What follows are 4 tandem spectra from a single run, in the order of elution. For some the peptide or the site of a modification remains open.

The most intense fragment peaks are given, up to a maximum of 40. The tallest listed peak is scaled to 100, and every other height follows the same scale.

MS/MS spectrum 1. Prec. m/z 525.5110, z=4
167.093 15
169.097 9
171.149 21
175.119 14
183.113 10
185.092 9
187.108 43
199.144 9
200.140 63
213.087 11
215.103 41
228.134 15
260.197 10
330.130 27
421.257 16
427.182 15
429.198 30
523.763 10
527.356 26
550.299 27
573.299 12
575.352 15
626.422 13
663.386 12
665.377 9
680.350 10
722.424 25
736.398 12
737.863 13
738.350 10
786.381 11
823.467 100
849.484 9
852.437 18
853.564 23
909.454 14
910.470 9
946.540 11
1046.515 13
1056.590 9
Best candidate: VDVDVPDVDVHGPDWH[Carbamidomethyl]LK
Match probability: 0.65
Next best: VDVDVPDVDVH[Carbamidomethyl]GPDWHLK (0.05)
Fragment ions under the best match: a2 (187.108), b2 (215.103), y2 (260.197), DVD internal (330.130), DVPD internal (427.182), b4 (429.198), y8 2+ (523.763), y9 2+ (573.299), y11 2+ (680.350), y12 2+ (737.863), y5-NH3 (738.350), y13 2+ (786.381), y6 (852.437), y7 (909.454), y8 (1046.515)

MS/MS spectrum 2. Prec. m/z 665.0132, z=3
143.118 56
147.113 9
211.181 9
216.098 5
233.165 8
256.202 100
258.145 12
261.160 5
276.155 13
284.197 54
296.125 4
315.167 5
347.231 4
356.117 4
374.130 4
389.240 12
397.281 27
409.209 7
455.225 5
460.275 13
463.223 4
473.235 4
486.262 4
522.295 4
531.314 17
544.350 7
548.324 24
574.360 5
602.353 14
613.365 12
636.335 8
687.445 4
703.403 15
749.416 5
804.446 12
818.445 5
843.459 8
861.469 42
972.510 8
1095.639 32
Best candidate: [Carbamidomethyl]-LLLFSDGNSQGTTAAAIEK
Match probability: 0.70
Fragment ions: a1 (143.118), y1 (147.113), SQ internal (216.098), LF-CO internal (233.165), a2 (256.202), y2-H2O (258.145), LF internal (261.160), y2 (276.155), b2 (284.197), TAAA internal (315.167), SDGN internal (374.130), y3 (389.240), b3 (397.281), y4 (460.275), y10-H2O 2+ (486.262), y5 (531.314), b4 (544.350), y6 (602.353), y7 (703.403), y8 (804.446), y9-H2O (843.459), y9 (861.469), y10-NH3 (972.510)

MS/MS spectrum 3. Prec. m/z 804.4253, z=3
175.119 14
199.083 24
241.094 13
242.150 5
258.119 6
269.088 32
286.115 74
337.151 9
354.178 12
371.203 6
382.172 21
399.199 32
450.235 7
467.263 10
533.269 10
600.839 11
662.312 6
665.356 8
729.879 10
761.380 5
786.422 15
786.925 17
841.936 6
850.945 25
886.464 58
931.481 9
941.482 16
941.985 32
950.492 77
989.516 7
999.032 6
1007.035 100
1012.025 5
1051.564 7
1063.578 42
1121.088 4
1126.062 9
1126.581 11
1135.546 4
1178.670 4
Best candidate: [Carbamidomethyl]-NNLLQAELEELRAVVEQTER
Match probability: 0.45
Fragment ions: y1 (175.119), LQ internal (242.150), a2 (258.119), b2-NH3 (269.088), b2 (286.115), a3 (371.203), b3-NH3 (382.172), b3 (399.199), y4 (533.269), y10 2+ (600.839), y5 (662.312), y11 2+ (665.356), y12 2+ (729.879), y6 (761.380), y13 2+ (786.422), y13 2+ isotope (786.925), y14-H2O 2+ (841.936), y14 2+ (850.945), y15 2+ (886.464), y8 (931.481), y16-H2O 2+ (941.482), y16-NH3 2+ (941.985), y16 2+ (950.492), y17 2+ (1007.035), y18 2+ (1063.578)

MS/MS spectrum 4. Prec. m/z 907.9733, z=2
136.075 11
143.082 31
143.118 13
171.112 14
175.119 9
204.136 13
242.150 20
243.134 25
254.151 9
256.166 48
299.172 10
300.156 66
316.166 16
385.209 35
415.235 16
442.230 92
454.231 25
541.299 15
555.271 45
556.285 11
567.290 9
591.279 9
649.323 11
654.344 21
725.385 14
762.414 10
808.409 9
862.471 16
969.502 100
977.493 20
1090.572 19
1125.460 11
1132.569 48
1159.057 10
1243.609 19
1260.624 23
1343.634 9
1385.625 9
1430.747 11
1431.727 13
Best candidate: [Carbamyl]-VLEGLQYPFAVTSYGK
Match probability: 0.85
Mods: carbamylation on the N-terminus
Calculated mass: 1813.9251 Da
Fragment ions: imm(Y) (136.075), b1 (143.082), GL-CO internal (143.118), GL internal (171.112), y2 (204.136), LQ internal (242.150), LE internal (243.134), b2 (256.166), GLQ internal (299.172), LEG internal (300.156), PFA internal (316.166), b3 (385.209), PFAV internal (415.235), b4 (442.230), y4 (454.231), y5 (555.271), y6 (654.344), y7 (725.385), y9 (969.502), b9 (1090.572), y10 (1132.569), y11-NH3 (1243.609), y11 (1260.624), y13 (1430.747), b13-NH3 (1431.727)

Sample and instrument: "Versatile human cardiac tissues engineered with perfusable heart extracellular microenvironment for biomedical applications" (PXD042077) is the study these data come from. Material from Sus scrofa domesticus was analysed. Decellularized porcine heart extracellular matrix (HEM) hydrogel, used as a scaffold for engineered human cardiac tissues, was profiled by bottom-up proteomics. The design tests reproducibility across production batches from one donor (A#1–A#3) and across different donor hearts (A, B, C). Experimental condition: material: decellularized heart extracellular matrix hydrogel. Cleaved with trypsin. Instrument: Q Exactive HF; fragmentation: HCD.